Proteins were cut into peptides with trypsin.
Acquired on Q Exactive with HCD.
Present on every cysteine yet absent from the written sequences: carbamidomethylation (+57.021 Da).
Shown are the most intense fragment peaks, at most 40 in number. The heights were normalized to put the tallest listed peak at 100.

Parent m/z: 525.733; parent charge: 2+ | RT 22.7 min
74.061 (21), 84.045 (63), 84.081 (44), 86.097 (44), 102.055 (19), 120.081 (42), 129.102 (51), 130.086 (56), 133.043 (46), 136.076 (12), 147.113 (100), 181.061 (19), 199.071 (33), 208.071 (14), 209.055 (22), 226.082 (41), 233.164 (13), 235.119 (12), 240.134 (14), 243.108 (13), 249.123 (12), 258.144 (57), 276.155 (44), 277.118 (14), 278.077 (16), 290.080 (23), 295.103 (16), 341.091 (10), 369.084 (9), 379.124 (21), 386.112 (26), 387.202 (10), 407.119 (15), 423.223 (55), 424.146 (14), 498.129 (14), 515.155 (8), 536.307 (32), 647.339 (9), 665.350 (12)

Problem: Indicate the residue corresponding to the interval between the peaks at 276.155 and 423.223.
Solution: That is a gap of 147.068, so it matches phenylalanine (F) (residue mass 147.068).

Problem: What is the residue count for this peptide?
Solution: Number of residues: 8.

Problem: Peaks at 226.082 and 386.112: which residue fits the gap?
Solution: Measured gap 160.030 versus residue mass 160.031: a match to cysteine (C) with carbamidomethylation.

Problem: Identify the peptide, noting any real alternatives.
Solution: (-17.03)-QNCELFEK, 99%

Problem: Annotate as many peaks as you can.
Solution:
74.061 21 ?
84.045 63 a1
84.081 44 K-NH3 immonium
86.097 44 L/I immonium
102.055 19 E immonium
120.081 42 F immonium
129.102 51 y1-H2O
130.086 56 y1-NH3
133.043 46 C(cam) immonium
136.076 12 ?
147.113 100 y1
181.061 19 ?
199.071 33 ?
208.071 14 b2-H2O
209.055 22 b2-NH3
226.082 41 b2
233.164 13 ?
235.119 12 ?
240.134 14 ?
243.108 13 ?
249.123 12 int. FE-CO
258.144 57 y2-H2O
276.155 44 y2
277.118 14 int. FE
278.077 16 ?
290.080 23 int. CE
295.103 16 ?
341.091 10 ?
369.084 9 b3-NH3
379.124 21 ?
386.112 26 b3
387.202 10 ?
407.119 15 ?
423.223 55 y3
424.146 14 ?
498.129 14 b4-NH3
515.155 8 b4
536.307 32 y4
647.339 9 y5-H2O
665.350 12 y5

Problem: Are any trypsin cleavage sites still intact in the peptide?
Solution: Zero missed sites.

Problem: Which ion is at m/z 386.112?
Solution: m/z 386.112 is assigned as b3, that is, the first 3 residues (QNC), charge 1+.